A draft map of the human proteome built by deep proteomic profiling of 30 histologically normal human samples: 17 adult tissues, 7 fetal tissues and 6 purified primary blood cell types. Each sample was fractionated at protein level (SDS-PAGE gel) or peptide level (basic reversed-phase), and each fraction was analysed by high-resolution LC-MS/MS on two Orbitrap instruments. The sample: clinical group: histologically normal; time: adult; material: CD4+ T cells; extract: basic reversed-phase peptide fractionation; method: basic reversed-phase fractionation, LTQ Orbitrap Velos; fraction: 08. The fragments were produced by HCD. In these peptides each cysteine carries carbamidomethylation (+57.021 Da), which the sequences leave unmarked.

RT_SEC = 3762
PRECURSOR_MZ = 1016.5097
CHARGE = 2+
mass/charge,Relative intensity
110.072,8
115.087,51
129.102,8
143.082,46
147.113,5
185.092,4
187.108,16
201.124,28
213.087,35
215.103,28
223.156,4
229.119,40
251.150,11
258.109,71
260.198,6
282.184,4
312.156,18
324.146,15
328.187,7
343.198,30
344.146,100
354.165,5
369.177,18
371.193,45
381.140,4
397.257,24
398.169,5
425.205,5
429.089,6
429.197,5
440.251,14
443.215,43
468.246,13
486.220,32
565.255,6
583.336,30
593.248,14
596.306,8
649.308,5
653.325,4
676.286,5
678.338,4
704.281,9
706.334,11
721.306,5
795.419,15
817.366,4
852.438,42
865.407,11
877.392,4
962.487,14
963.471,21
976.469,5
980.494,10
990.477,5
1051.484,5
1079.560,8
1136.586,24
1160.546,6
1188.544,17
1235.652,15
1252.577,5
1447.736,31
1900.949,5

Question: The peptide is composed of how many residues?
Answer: The peptide is 18 residues long.

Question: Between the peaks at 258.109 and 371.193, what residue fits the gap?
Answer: A residue mass of 113.084, that of leucine or isoleucine (L/I), matches the observed gap of 113.084.

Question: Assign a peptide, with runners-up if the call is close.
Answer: [Carbamyl]-VDIDVPDVGVQGPDWHLK
Estimated confidence: 99%
Not ruled out: n/a

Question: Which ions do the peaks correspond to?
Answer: 147.113 [y1]; 260.198 [y2]; 397.257 [y3]; 583.336 [y4]; 795.419 [y6]; 852.438 [y7]; 980.494 [y8]; 1079.560 [y9]; 1136.586 [y10]; 1235.652 [y11]; 1447.736 [y13]; 143.082 [b1]; 258.109 [b2]; 371.193 [b3]; 486.220 [b4]; 129.102 [y1-H2O]; 962.487 [y8-H2O]; 963.471 [y8-NH3]; 115.087 [a1]; 343.198 [a3]; 185.092 [int PD-CO]; 187.108 [int DV-CO]; 201.124 [int DI-CO]; 213.087 [int PD]; 215.103 [int DV]; 223.156 [int HL-CO]; 229.119 [int DI]; 251.150 [int HL]; 312.156 [int DVP]; 324.146 [int WH]; 328.187 [int IDV]; 344.146 [int DID]; 369.177 [int PDVG]; 398.169 [int QGPD]; 443.215 [int DIDV]; 468.246 [int PDVGV]; 596.306 [int PDVGVQ]; 649.308 [int PDWHL]; 110.072 [H immonium]